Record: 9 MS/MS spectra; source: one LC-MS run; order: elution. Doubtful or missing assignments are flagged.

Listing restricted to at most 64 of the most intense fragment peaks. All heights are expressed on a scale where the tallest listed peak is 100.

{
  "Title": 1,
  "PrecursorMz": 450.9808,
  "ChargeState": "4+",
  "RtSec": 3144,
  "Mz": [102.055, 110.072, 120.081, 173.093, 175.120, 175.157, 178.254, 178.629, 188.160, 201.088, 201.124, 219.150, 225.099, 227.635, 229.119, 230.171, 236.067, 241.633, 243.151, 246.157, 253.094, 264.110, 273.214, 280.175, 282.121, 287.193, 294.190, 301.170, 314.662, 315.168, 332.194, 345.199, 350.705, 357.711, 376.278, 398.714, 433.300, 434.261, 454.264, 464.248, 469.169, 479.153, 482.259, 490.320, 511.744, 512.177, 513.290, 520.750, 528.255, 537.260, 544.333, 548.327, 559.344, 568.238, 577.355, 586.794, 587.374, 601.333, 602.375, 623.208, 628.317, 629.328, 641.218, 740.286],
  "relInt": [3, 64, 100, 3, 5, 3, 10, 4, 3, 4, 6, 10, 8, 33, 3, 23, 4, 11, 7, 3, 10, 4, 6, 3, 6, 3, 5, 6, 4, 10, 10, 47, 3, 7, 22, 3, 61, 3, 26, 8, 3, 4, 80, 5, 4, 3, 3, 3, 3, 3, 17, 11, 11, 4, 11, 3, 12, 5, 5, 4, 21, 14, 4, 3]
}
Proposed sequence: (+229.16)-DHFVEDDH(+15.99)QGK(+229.16) (60%)
Identified fragments:
immonium E	102.055
immonium H	110.072
immonium F	120.081
internal VE-CO	201.124
internal VE	229.119
tag ion	230.171
b2²⁺	241.633
internal H(+15.99)Q	282.121
b3²⁺	315.168
b1	345.199
y4²⁺	357.711
y1	376.278
y2	433.300
a2	454.264
b2-H2O	464.248
b2	482.259
internal DDH(+15.99)Q	512.177
y7-H2O²⁺	528.255
y7²⁺	537.260
y3-NH3	544.333
y8²⁺	586.794
a3	601.333
b3	629.328

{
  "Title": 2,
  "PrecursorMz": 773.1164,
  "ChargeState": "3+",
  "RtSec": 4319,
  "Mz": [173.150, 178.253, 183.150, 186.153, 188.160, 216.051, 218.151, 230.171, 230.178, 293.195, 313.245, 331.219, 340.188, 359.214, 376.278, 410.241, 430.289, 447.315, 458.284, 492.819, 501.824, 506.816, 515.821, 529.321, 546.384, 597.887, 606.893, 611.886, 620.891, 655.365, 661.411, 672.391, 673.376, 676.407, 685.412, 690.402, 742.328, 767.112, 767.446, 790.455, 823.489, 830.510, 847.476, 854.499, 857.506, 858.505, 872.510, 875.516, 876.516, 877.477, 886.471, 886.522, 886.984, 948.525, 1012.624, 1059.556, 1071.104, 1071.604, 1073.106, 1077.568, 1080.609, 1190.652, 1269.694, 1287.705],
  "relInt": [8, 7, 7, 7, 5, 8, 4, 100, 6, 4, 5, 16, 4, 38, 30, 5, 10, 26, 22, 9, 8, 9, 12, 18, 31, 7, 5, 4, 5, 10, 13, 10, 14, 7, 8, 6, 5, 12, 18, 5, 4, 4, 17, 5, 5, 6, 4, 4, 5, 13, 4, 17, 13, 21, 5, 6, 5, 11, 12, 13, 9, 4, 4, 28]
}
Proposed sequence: unidentified

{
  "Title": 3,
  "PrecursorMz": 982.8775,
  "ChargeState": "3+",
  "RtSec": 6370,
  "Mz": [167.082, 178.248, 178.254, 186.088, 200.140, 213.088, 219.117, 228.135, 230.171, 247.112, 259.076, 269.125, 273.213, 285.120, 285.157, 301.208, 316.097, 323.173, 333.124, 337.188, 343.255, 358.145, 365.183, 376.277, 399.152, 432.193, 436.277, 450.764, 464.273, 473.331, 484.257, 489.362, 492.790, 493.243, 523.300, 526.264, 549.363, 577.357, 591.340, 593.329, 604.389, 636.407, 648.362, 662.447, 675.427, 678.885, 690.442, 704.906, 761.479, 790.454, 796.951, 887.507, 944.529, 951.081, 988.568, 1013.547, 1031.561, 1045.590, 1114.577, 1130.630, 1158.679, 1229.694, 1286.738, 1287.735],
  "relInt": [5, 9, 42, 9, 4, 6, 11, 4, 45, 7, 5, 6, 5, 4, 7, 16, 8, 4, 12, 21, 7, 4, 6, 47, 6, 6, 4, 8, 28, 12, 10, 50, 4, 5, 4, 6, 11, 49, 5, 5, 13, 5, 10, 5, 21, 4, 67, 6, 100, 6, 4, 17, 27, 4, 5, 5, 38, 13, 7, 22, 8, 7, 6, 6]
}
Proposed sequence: (+229.16)-AYILAP(+15.99)NGLQVGQM(+15.99)VVSGPDADIK(+229.16) (75%)
Identified fragments:
internal GQ	186.088
internal QV-CO	200.140
internal PD	213.088
internal M(+15.99)V-CO	219.117
internal QV	228.135
tag ion	230.171
internal M(+15.99)V	247.112
a1	273.213
internal P(+15.99)NG	285.120
internal NGL	285.157
b1	301.208
internal GQM(+15.99)	333.124
y1	376.277
internal PDAD	399.152
internal VGQM(+15.99)	432.193
a2	436.277
b2	464.273
y2	489.362
internal P(+15.99)NGLQ	526.264
a3	549.363
b3	577.357
y3	604.389
a4	662.447
y4	675.427
b4	690.442
b5	761.479
y5	790.454
y6	887.507
y7	944.529
b7	988.568
y8-H2O	1013.547
y8	1031.561
b8	1045.590
y9	1130.630
b9	1158.679
y10	1229.694
b10	1286.738
b10 13C	1287.735

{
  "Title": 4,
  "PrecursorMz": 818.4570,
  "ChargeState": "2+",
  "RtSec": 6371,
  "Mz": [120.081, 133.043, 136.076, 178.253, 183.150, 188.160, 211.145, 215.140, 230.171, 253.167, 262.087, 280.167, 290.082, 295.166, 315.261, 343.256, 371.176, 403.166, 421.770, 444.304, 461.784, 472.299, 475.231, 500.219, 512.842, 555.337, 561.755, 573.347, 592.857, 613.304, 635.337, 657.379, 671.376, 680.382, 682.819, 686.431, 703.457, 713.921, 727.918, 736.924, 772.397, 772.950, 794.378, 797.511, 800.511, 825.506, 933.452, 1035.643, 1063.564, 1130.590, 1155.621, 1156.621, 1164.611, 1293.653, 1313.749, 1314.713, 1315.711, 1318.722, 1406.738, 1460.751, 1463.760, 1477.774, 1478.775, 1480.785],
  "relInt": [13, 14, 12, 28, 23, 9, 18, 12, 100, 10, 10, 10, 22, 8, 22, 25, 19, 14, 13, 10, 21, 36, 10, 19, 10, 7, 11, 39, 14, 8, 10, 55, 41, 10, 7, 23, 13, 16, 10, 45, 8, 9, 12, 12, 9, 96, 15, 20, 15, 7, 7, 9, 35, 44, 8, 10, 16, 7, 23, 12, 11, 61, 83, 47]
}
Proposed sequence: (+229.16)-LETLRPLC(+57.02)ELY (99%)
Backbone bonds with an ion: 7 of 10; Cleavage: one end was not made by the enzyme
Identified fragments:
immonium C(cam)	133.043
immonium Y	136.076
tag ion	230.171
y2	295.166
a1	315.261
b1	343.256
internal PLC(+57.02)	371.176
internal LC(+57.02)E	403.166
b5²⁺	421.770
a2	444.304
b6-NH3²⁺	461.784
b2	472.299
internal PLC(+57.02)E	500.219
b3-H2O	555.337
b3	573.347
internal PLC(+57.02)EL	613.304
b9²⁺	671.376
b4	686.431
b10²⁺	727.918
y6	794.378
b5-NH3	825.506
y7-NH3	933.452
b7-NH3	1035.643
y8	1063.564
y9	1164.611
y10	1293.653

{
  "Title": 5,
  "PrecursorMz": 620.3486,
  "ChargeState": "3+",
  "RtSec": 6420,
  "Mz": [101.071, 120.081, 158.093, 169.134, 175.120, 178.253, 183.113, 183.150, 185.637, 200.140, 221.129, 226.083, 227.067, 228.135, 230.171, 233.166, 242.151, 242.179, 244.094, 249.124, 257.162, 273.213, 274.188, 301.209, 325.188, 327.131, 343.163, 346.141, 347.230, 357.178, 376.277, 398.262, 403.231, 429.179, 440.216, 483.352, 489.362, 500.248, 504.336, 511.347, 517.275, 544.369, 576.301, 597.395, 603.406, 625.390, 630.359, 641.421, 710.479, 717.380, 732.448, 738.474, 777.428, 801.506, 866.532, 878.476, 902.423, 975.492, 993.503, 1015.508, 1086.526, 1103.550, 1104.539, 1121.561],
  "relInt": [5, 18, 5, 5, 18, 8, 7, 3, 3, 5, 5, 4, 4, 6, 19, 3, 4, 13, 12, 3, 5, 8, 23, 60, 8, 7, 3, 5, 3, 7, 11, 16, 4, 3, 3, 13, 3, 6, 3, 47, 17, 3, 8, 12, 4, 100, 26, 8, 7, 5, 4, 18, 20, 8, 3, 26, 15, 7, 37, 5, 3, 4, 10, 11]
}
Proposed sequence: (+229.16)-APINLQDTFLNQ(+0.98)VR (98%)
Backbone bonds with an ion: 13 of 13
Identified fragments:
immonium Q	101.071
immonium F	120.081
y1-NH3	158.093
y1	175.120
internal IN-CO	200.140
internal TF-CO	221.129
internal IN	228.135
tag ion	230.171
internal LQ	242.151
internal QD	244.094
internal TF	249.124
y2-NH3	257.162
a1	273.213
y2	274.188
b1	301.209
internal PIN	325.188
internal NQ(+0.98)V	343.163
internal LQD	357.178
b2	398.262
y3	403.231
a3	483.352
y4-NH3	500.248
b3	511.347
y4	517.275
a4	597.395
b4	625.390
y5	630.359
a5	710.479
b5	738.474
y6	777.428
b6	866.532
y7	878.476
y8-H2O	975.492
y8	993.503
y9-H2O	1103.550
y9-NH3	1104.539
y9	1121.561

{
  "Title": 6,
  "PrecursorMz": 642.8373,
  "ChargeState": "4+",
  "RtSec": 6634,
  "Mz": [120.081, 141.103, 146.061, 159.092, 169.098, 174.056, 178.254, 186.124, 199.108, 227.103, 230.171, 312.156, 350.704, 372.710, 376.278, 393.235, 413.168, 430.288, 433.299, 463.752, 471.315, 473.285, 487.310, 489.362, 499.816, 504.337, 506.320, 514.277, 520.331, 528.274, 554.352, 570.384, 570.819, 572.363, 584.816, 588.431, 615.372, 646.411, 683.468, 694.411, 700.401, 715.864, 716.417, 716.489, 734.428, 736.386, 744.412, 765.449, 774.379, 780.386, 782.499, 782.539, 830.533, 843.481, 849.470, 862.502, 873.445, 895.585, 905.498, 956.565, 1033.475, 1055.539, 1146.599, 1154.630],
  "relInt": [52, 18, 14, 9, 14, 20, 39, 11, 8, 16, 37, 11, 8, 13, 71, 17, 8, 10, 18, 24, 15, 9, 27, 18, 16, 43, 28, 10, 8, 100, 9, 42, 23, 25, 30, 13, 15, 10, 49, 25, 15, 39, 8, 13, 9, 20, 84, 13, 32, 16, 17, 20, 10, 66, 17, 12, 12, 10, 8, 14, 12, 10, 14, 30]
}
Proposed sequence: (+229.16)-YLHGPEEIFDEFPAW(+3.99)QK(+229.16) (90%)
Backbone bonds with an ion: 13 of 16
Identified fragments:
immonium F	120.081
immonium W	159.092
tag ion	230.171
b4²⁺	350.704
y1	376.278
b1	393.235
internal GPEE	413.168
b6²⁺	463.752
y2-NH3	487.310
y2	504.337
b2	506.320
b7²⁺	528.274
b8²⁺	584.816
y3	694.411
b4	700.401
b10²⁺	715.864
y4	765.449
b11²⁺	780.386
y5	862.502
b7	1055.539

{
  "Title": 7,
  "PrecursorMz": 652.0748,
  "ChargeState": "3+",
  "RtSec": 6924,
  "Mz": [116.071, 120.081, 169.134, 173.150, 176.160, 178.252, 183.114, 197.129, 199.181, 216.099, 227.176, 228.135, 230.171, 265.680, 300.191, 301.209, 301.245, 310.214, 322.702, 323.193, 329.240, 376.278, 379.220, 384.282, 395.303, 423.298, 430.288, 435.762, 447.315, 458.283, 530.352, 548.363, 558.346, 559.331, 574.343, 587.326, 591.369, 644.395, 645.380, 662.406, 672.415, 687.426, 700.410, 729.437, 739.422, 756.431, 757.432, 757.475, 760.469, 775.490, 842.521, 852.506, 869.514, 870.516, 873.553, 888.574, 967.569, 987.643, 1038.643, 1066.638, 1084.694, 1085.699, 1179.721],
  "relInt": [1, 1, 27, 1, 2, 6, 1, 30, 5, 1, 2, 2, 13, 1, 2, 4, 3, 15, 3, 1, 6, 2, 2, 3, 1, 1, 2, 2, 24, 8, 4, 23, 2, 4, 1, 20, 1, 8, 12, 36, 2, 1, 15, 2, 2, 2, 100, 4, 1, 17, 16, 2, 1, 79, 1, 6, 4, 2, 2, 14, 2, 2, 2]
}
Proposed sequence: (+229.16)-VEELGIPVLLNTK(+229.16)A (99%)
Backbone bonds with an ion: 12 of 13; Cleavage: one end was not made by the enzyme
Identified fragments:
internal PV-CO	169.134
internal PV	197.129
internal LL-CO	199.181
internal NT	216.099
internal LL	227.176
internal LN	228.135
tag ion	230.171
y3-H2O²⁺	265.680
a1	301.245
internal IPV	310.214
y4-H2O²⁺	322.702
y4-NH3²⁺	323.193
b1	329.240
internal IPVL	423.298
a2	430.288
y2	447.315
b2	458.283
y3-H2O	530.352
y3	548.363
a3	559.331
b3	587.326
y4-H2O	644.395
y4-NH3	645.380
y4	662.406
a4	672.415
b4	700.410
a5	729.437
b5-H2O	739.422
b5	757.432
y5-H2O	757.475
y5	775.490
a6	842.521
b6-H2O	852.506
b6	870.516
y6	888.574
b7	967.569
y7	987.643
a8	1038.643
b8	1066.638
y8	1084.694
y8 13C	1085.699
b9	1179.721

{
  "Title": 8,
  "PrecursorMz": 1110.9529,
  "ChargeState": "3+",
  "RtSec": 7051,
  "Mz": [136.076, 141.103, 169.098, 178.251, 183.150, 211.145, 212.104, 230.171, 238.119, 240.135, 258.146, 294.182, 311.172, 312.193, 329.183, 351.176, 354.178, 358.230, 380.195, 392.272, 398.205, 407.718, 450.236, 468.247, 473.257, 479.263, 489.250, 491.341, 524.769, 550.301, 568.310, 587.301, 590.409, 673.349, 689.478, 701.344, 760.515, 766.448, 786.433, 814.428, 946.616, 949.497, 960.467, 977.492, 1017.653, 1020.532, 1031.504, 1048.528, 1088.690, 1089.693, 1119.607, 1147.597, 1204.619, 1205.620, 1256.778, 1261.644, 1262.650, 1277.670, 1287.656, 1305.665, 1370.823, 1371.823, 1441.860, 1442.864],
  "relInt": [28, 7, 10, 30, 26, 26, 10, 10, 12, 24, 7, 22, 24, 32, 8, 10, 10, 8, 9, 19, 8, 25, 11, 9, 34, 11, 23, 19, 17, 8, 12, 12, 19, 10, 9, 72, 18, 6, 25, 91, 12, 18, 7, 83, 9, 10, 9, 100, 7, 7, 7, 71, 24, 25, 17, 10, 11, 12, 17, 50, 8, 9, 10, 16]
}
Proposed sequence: unknown

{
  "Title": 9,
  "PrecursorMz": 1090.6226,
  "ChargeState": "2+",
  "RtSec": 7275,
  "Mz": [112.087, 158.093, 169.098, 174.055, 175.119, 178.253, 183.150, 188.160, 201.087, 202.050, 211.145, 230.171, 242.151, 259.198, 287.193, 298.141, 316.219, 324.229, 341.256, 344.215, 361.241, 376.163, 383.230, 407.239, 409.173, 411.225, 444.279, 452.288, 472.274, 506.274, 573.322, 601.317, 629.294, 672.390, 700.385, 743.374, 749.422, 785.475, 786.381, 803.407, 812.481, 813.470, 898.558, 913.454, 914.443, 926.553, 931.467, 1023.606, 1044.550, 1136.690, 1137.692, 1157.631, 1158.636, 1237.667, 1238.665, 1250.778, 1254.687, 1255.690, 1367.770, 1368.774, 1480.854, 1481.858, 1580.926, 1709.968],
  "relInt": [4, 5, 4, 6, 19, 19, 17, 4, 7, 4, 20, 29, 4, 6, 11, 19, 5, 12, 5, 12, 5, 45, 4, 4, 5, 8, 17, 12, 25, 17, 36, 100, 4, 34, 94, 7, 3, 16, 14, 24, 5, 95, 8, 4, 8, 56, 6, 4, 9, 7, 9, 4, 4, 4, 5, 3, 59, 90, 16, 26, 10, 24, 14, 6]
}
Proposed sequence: (+229.16)-GGQEVLLPIIQPAELW(+31.99)R (90%)
Backbone bonds with an ion: 13 of 16
Identified fragments:
immonium R-NH3	112.087
y1-NH3	158.093
internal PA	169.098
y1	175.119
internal LP-CO	183.150
internal AE	201.087
internal LP	211.145
tag ion	230.171
internal IQ	242.151
a1	259.198
b1	287.193
internal PAE	298.141
a2	316.219
internal LLP	324.229
b2	344.215
y2-NH3	376.163
internal PAEL	411.225
a3	444.279
internal PIIQ	452.288
b3	472.274
y3	506.274
a4	573.322
b4	601.317
internal PAELW(+31.99)	629.294
a5	672.390
b5	700.385
a6	785.475
y6-NH3	786.381
y6	803.407
b6	813.470
a7	898.558
y7-H2O	913.454
y7-NH3	914.443
b7	926.553
y7	931.467
b8	1023.606
y8	1044.550
b9	1136.690
b9 13C	1137.692
y9	1157.631
y9 13C	1158.636
y10-NH3	1237.667
y10-NH3 13C	1238.665
y10	1254.687
y10 13C	1255.690
y11	1367.770
y11 13C	1368.774
y12	1480.854

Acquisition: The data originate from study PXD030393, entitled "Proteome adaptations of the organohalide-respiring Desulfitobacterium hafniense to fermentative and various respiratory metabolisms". Source species: Desulfitobacterium hafniense DCB-2. Recorded for this sample: strain: DCB-2; material: cells; extract: OFF-Gel peptide fraction; fraction: 02. Cleavage enzyme: trypsin. Setup: Orbitrap Fusion Lumos, HCD.